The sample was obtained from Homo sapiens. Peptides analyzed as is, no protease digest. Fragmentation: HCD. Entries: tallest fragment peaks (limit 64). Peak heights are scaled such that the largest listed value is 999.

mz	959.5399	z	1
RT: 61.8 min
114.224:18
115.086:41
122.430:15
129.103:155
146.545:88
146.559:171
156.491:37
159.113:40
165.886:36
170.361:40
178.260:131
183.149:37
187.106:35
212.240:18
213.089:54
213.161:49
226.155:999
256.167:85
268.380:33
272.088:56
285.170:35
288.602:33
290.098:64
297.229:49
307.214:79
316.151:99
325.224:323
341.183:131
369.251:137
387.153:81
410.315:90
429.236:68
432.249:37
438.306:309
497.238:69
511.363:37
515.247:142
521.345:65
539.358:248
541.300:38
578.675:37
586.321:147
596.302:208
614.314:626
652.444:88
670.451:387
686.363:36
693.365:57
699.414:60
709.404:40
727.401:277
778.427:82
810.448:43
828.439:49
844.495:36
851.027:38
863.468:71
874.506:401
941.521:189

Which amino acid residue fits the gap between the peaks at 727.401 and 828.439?
Taking the difference yields 101.038, in agreement with threonine (T), residue mass 101.048.

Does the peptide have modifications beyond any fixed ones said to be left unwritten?
Modifications to report: none.

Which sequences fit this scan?
SSDPKVLTL (firm)

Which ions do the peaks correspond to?
290.098 = b3, 325.224 = int PKV, 341.183 = int DPK, 387.153 = b4, 438.306 = int PKVL, 497.238 = b5-H2O, 515.247 = b5, 539.358 = int PKVLT, 586.321 = a6, 596.302 = b6-H2O, 614.314 = b6, 652.444 = y6-H2O, 670.451 = y6, 727.401 = b7, 810.448 = b8-H2O, 828.439 = b8, 941.521 = prec-H2O